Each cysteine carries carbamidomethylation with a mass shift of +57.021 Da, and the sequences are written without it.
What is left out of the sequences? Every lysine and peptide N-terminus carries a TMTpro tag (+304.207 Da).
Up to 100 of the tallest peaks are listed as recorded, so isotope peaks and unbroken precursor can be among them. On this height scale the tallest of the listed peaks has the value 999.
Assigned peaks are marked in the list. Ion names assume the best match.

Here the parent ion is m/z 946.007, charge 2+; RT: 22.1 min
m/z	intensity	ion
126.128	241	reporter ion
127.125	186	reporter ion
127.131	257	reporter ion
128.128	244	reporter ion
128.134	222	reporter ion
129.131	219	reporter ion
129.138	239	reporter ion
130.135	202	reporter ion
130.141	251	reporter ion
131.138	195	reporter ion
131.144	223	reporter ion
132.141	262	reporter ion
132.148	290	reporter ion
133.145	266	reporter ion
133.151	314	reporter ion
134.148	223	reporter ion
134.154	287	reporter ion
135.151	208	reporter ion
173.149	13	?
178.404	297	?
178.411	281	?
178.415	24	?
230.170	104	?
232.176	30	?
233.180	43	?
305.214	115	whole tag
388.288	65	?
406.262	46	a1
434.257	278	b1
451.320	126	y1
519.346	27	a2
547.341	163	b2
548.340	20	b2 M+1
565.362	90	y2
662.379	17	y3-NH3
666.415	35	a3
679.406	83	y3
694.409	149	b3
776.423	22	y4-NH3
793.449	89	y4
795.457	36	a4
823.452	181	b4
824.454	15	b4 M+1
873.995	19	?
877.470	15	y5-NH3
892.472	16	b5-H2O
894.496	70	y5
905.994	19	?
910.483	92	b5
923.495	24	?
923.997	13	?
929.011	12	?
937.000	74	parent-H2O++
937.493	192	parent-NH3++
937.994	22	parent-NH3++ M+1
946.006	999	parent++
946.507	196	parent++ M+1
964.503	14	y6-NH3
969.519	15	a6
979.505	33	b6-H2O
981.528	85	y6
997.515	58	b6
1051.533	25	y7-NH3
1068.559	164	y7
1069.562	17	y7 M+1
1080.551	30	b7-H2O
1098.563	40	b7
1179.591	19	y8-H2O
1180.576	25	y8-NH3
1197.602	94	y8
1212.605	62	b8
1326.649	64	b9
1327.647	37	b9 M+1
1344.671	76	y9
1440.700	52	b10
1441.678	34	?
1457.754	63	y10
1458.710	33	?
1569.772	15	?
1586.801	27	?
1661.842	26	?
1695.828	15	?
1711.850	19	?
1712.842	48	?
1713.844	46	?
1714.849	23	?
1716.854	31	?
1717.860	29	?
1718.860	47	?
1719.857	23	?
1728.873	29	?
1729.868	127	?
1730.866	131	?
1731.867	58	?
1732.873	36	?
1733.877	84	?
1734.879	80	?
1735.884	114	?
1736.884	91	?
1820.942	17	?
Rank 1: ELFESSTNNNK
How sure: 99%
Modifications: only the fixed ones
Theoretical neutral mass: 1889.9980 Da
Share of listed intensity explained: 80%
Backbone bonds with an ion: 10 of 10
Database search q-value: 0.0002
Order not fixed by the main ion series: none

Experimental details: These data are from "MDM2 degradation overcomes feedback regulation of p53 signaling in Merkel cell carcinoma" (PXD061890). The sample originates from Homo sapiens. Cleaved with trypsin. The spectra come from Orbitrap Fusion Lumos, and fragmentation was by HCD.